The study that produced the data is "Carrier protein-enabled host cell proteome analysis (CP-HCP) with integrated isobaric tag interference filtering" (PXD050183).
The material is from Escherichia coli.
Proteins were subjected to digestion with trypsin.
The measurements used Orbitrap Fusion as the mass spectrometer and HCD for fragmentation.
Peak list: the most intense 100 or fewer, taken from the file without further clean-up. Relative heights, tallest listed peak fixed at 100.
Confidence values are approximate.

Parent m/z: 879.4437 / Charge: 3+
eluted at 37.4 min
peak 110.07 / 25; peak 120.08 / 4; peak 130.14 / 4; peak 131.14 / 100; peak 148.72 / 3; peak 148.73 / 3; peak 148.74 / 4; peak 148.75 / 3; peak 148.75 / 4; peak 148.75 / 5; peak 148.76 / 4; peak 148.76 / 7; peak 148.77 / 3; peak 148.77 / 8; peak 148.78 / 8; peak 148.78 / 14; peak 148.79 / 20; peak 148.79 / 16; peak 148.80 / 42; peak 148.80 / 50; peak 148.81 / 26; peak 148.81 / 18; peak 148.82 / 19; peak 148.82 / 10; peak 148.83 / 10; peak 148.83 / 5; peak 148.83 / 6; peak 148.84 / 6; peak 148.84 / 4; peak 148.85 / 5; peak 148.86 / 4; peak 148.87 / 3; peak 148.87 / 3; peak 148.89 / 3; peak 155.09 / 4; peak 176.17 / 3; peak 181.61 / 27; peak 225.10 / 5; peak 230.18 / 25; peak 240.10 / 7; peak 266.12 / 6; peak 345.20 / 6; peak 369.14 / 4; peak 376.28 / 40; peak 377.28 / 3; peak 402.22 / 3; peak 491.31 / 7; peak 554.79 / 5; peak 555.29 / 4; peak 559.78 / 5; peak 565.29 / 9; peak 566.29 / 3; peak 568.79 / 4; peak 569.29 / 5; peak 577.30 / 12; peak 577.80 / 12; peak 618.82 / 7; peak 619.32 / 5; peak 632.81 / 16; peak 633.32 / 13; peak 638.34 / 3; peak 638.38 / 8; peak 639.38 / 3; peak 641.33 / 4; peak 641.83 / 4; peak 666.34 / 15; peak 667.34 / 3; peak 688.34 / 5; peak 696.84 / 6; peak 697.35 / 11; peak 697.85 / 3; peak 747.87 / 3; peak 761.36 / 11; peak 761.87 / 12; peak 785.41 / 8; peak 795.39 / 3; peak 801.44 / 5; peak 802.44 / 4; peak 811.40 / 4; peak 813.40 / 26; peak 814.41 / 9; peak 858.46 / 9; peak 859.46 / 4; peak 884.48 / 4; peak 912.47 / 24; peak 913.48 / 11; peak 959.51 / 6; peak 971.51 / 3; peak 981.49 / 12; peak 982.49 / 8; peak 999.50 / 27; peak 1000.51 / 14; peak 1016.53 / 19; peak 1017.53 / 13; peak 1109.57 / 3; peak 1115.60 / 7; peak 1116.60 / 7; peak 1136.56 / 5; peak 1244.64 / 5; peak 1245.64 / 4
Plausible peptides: {"(+229.16)-DGYTFVSHQQEVGTGYFDK(+229.16)": "99%"}
Chemical formula: C114[13C]8H176N26[15N]2O37
Calculated monoisotopic mass: 2635.2960 Da
Share of listed intensity explained: 54%
Cleavages seen: 18 of 18
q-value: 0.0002
From protein: Isocitrate lyase (aceA, P0A9G6)
Fragment matches: [(376.28, "y1"), (491.31, "y2"), (638.38, "y3"), (801.44, "y4"), (858.46, "y5"), (959.51, "y6"), (1016.53, "y7"), (1115.60, "y8"), (1244.64, "y9"), (345.20, "b1"), (402.22, "b2"), (565.29, "b3"), (666.34, "b4"), (813.40, "b5"), (912.47, "b6"), (999.50, "b7"), (1136.56, "b8"), (568.79, "b8²⁺"), (632.81, "b9²⁺"), (696.84, "b10²⁺"), (761.36, "b11²⁺"), (795.39, "b5-H2O"), (981.49, "b7-H2O"), (559.78, "b8-H2O²⁺"), (688.34, "b10-NH3²⁺"), (638.34, "a4"), (785.41, "a5"), (884.48, "a6"), (971.51, "a7"), (110.07, "Imm-H"), (120.08, "Imm-F"), (130.14, "reporter ion"), (131.14, "reporter ion"), (377.28, "y1 M+1"), (566.29, "b3 M+1"), (569.29, "b8²⁺ M+1"), (633.32, "b9²⁺ M+1"), (639.38, "y3 M+1"), (667.34, "b4 M+1"), (761.87, "b11²⁺ M+1"), (802.44, "y4 M+1"), (814.41, "b5 M+1"), (859.46, "y5 M+1"), (913.48, "b6 M+1"), (982.49, "b7-H2O M+1"), (1000.51, "b7 M+1"), (1017.53, "y7 M+1"), (1116.60, "y8 M+1"), (1245.64, "y9 M+1")]